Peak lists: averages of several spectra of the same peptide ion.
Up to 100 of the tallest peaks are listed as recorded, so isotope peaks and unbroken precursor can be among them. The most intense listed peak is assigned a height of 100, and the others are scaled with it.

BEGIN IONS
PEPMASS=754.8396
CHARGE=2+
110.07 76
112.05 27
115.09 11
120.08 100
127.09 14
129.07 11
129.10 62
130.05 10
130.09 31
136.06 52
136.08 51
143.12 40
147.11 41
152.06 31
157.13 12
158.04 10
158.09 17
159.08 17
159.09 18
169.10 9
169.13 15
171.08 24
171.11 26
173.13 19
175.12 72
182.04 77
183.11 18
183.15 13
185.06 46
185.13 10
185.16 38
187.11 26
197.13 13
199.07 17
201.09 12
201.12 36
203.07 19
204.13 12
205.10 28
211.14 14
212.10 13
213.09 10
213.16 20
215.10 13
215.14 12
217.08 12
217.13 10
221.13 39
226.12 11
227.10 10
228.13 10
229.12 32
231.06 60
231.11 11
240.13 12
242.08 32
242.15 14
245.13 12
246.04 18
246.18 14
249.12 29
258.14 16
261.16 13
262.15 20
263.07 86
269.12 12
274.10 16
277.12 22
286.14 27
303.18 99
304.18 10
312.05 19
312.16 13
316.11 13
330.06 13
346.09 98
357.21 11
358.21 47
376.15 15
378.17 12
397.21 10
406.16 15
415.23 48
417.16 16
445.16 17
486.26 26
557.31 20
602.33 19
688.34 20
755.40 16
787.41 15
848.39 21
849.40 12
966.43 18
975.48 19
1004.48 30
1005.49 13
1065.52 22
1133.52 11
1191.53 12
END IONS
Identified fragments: 175.12 y1 +R; 303.18 y2 +Q; 602.33 y5 +IAD; 848.39 y7 +MD; 1004.48 y9 +GV; 1133.52 y10 +E; 263.07 b2 +DM[+15.9949]; 376.15 b3 +L; 158.09 y1-NH3; 199.07 b2-CH4SO; 312.16 b3-CH4SO; 304.18 y2 13C; 849.40 y7 13C; 1005.49 y9 13C
Top candidate: DM[+15.9949]LEGVMDIADQR [near certain, 99%]
Formula: C60H101N17O24S2; Theoretical neutral mass: 1507.6647 Da; Intensity explained: 17%; Bond coverage: 7 of 12; Species: Escherichia coli; Order taken from the database: D1-M2, G5-V6, M7-D8, I9-D11

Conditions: Sample from Escherichia coli. Frag. method: HCD.